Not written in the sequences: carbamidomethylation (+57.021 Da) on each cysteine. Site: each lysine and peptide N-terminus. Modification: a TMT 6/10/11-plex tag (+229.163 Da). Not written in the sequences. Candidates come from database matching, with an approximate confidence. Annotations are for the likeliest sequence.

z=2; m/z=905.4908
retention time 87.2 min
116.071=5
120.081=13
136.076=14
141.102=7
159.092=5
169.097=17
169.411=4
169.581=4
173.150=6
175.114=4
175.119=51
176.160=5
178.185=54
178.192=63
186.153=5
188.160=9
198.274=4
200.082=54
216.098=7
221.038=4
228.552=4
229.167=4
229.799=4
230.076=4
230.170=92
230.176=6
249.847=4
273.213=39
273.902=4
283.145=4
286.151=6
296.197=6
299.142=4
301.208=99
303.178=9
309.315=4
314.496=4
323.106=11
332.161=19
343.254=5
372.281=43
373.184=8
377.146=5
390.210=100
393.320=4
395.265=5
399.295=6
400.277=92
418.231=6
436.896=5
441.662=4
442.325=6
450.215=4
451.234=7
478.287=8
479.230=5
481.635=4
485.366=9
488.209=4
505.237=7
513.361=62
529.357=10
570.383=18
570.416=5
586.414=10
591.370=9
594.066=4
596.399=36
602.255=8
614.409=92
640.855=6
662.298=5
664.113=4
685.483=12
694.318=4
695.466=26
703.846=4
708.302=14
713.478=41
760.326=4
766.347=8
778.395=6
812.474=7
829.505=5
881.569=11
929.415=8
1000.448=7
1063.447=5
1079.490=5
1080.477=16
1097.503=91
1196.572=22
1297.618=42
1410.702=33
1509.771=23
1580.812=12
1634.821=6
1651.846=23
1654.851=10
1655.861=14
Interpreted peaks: Imm-F 120.081; Imm-Y 136.076; internal-PA-CO 141.102; internal-PA 169.097; y1 175.119; internal-SQ 216.098; internal-ND 230.076; whole tag 230.170; a1 273.213; y2-NH3 286.151; b1 301.208; y2 303.178; internal-PAY 332.161; a2 372.281; y3-NH3 373.184; internal-FND 377.146; y3 390.210; b2 400.277; internal-PAYF 479.230; a3 485.366; y4-NH3 488.209; y4 505.237; b3 513.361; a4 586.414; b4-H2O 596.399; y5-NH3 602.255; b4 614.409; a5 685.483; b5-H2O 695.466; internal-PAYFND 708.302; b5 713.478; y6 766.347; b7 881.569; y7 929.415; y8 1000.448; y9-H2O 1079.490; y9-NH3 1080.477; y9 1097.503; y10 1196.572; y11 1297.618; y12 1410.702; y13 1509.771
Suggested sequence: AVITVPAYFNDSQR (99%)
Chemical formula: C79[13C]4H129N20[15N]O24
Calculated mass: 1808.9624 Da
Observed mass: 1808.967 Da
Cleavage: one end was not made by the enzyme

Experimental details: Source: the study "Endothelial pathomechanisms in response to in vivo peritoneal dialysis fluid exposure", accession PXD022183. Species of origin: Homo sapiens. Proteolysis: trypsin. Instrument: Q Exactive (fragmentation by HCD).